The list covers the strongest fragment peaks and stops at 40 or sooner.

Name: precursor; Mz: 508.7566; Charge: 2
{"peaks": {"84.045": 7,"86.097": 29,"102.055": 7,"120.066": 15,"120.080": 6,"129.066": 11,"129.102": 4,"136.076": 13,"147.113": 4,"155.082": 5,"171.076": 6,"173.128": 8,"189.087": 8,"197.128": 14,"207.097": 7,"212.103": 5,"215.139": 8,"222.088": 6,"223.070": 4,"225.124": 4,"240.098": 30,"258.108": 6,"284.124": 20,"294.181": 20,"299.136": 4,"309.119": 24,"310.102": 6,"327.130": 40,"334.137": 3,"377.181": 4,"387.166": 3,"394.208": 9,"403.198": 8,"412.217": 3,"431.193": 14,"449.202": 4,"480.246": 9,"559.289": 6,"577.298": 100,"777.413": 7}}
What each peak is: 147.113 [y1 +K], 294.181 [y2 +F], 480.246 [y4 +GE], 577.298 [y5 +P], 777.413 [y7 +SL], 240.098 [b2 +[Gln->pyro-Glu]-QQ], 327.130 [b3 +S], 129.102 [y1-H2O], 559.289 [y5-H2O], 222.088 [b2-H2O], 223.070 [b2-NH3], 309.119 [b3-H2O], 310.102 [b3-NH3], 84.045 [a1], 212.103 [a2], 299.136 [a3], 155.082 [internal PG], 284.124 [internal PGE], 334.137 [internal GEF], 431.193 [internal PGEF], 86.097 [imm. L/I], 102.055 [imm. E], 120.080 [imm. F]
Best hit: [Gln->pyro-Glu]-QQSLPGEFK
Confidence: 99%
Chemical formula: C46H69N11O15
Calculated mass: 1015.4975 Da
Precursor error: +1.2 ppm
Share of listed intensity explained: 73%
Source protein: W2 domain-containing protein (SMACR_06459, A0A8S8ZMJ6)
Location: 236-244

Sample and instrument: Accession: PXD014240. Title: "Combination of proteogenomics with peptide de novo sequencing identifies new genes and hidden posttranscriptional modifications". The sample is from Sordaria macrospora. Conditions of this sample: strain: R19027 (wild type); genotype: wild type; genome: PRJNA391581; material: mycelium; time: 7 days; medium: BMM liquid medium; method: trypsin digestion, pH 8. The protease here was trypsin.